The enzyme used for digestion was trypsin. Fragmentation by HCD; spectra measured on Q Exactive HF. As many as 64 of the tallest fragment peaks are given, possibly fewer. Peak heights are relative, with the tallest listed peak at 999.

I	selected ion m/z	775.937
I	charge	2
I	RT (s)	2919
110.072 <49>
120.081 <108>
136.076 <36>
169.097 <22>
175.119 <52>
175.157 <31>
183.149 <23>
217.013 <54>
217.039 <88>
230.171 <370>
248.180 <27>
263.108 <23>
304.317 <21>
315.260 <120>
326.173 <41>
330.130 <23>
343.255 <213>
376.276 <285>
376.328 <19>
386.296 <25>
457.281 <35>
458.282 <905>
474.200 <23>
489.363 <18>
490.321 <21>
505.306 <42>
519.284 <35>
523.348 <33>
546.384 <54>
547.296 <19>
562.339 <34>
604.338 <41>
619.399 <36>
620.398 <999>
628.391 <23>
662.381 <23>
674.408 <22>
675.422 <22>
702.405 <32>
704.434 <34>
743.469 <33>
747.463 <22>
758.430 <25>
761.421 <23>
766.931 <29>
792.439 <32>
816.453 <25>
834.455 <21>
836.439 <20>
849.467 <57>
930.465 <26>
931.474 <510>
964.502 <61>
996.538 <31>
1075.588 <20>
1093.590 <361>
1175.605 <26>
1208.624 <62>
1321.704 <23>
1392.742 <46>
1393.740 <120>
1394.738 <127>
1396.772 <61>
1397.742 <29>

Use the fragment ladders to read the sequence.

The precursor appears at m/z 775.937 with charge 2+; its neutral mass is 1549.859 Da.

y series, C-terminal residue first, counted from water plus a proton (19.018):
y1 376.276: +357.258 = K(+229.16)
y2 523.348: +147.072 = F
y3 620.398: +97.050 = P
y5 792.439: +172.041 = maybe D + G; order not shown
y6 849.467: +57.028 = G
y7 996.538: +147.071 = F
y8 1093.590: +97.052 = P
y9 1208.624: +115.034 = D
Step from the last y ion to MH+: 342.24 = L/I with the terminal +229.16

Here is the b series, read from the N-terminus and starting from a proton (1.007):
b1 343.255: +342.248 = L/I with the terminal +229.16
b2 458.282: +115.027 = D
b4 702.405: +244.123 = maybe F + P, or L/I + M; order not shown
b 816.453: +114.048 = a mass that would fit N, or G + G
b 931.474: +115.021 = D
b 1175.605: +244.131 = maybe F + P, or L/I + M; order not shown
What remains between the final b ion and the whole peptide (MH+, less water)? 357.25 = K(+229.16)

Joining the ladders at b 816.453 and y 792.439: 57.02 = G

Calculated mass 1549.855 Da; matched peptide [+229.1629]-IDPFGGDPFK[+229.1629]. The mass differences alone cannot distinguish L from I.

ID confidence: confident, 99%
Assigned peaks:
m/z 376.28: y(1)
m/z 523.35: y(2)
m/z 620.40: y(3)
m/z 792.44: y(5)
m/z 849.47: y(6)
m/z 996.54: y(7)
m/z 1093.59: y(8)
m/z 547.30: y(8) 2+
m/z 1208.62: y(9)
m/z 343.26: b(1)
m/z 458.28: b(2)
m/z 702.41: b(4)
m/z 816.45: b(6)
m/z 931.47: b(7)
m/z 1175.61: b(9)
m/z 1075.59: y(8)-H2O
m/z 315.26: a(1)
m/z 674.41: a(4)
m/z 766.93: prec-H2O 2+
m/z 474.20: internal PFGGD
m/z 120.08: immonium F
m/z 230.17: intact tag